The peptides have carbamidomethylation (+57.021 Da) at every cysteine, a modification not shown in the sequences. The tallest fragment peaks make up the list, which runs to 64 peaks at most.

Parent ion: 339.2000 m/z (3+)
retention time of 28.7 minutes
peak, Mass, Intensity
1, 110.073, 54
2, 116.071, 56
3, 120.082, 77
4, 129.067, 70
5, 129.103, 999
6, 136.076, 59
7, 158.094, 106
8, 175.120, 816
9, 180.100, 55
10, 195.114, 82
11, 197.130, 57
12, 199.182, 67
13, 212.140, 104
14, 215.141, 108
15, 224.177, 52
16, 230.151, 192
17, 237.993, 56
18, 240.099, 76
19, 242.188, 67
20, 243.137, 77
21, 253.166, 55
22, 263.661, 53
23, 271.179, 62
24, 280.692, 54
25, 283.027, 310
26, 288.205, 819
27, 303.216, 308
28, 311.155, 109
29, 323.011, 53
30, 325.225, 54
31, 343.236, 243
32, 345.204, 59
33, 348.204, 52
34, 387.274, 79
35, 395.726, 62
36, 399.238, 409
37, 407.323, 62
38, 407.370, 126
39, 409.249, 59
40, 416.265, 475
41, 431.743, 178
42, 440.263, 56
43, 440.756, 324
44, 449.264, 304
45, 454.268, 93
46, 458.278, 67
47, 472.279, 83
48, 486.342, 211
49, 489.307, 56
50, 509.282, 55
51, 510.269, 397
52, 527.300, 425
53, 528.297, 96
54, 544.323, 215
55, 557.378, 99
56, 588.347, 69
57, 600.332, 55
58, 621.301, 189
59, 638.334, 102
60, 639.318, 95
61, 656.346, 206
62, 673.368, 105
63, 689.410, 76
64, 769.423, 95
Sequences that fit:
#1 TKLEQQLR | highly likely, 90%
PTMs: none; Theoretical neutral mass: 1014.5822 Da; Cleavages seen: 6 of 7; Protein: Phosphatidylinositol 3-kinase regulatory subunit beta (PIK3R2, O00459); Organism: Homo sapiens; Residues the ladder does not order: T1-K2
Ion assignments:
175.120	y1
288.205	y2
416.265	y3
544.323	y4
673.368	y5
230.151	b2
343.236	b3
472.279	b4
600.332	b5
158.094	y1-NH3
271.179	y2-NH3
399.238	y3-NH3
527.300	y4-NH3
656.346	y5-NH3
769.423	y6-NH3
449.264	y7-NH3^2+
212.140	b2-H2O
325.225	b3-H2O
454.268	b4-H2O
215.141	internal LE-CO
242.188	internal KL
243.137	internal LE

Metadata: The sample originates from Homo sapiens. The digestion used trypsin. Spectra were acquired by HCD fragmentation.